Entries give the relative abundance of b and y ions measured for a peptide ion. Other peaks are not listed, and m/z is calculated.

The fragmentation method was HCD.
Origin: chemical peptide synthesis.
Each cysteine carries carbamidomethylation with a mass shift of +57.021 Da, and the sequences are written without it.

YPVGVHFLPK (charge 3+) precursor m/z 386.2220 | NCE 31
913.493 8 b8
896.535 130 y8
800.409 10 b7
797.467 577 y7
740.445 55 y6
641.377 311 y5
516.282 17 b5
505.777 13 b9^2
504.318 162 y4
497.298 552 y9^2
457.250 14 b8^2
448.771 274 y8^2
417.213 9 b4
400.708 57 b7^2
399.237 454 y7^2
370.726 52 y6^2
357.250 187 y3
327.174 71 b6^2
321.192 186 y5^2
261.123 70 b2
252.663 20 y4^2
244.166 1000 y2
147.113 332 y1

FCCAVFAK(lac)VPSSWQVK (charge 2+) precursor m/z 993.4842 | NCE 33
1518.832 46 y13
1447.794 70 y12
1348.726 268 y11
1201.658 176 y10
1130.620 157 y9
930.504 204 y8
831.436 1000 y7
734.383 62 y6
647.351 82 y5
560.319 102 y4
374.240 53 y3
246.181 30 y2
147.113 70 y1

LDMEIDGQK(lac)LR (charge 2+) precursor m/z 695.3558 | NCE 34
1276.620 193 y10
1161.593 229 y9
1030.553 392 y8
901.510 783 y7
788.426 1000 y6
673.399 735 y5
616.378 55 y4
489.201 189 b4
488.319 119 y3
360.159 127 b3
288.203 111 y2
229.118 362 b2
175.119 280 y1

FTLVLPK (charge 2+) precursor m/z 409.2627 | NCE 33
670.450 74 y6
569.402 141 y5
456.318 85 y4
357.250 167 y3
249.123 50 b2
244.166 1000 y2
147.113 170 y1

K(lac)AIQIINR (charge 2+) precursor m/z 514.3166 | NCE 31
827.510 73 y7
756.473 126 y6
643.389 104 y5
515.330 1000 y4
513.303 8 b4
402.246 70 y3
385.245 70 b3
378.740 7 y6^2
322.198 5 y5^2
289.162 34 y2
272.160 125 b2
175.119 121 y1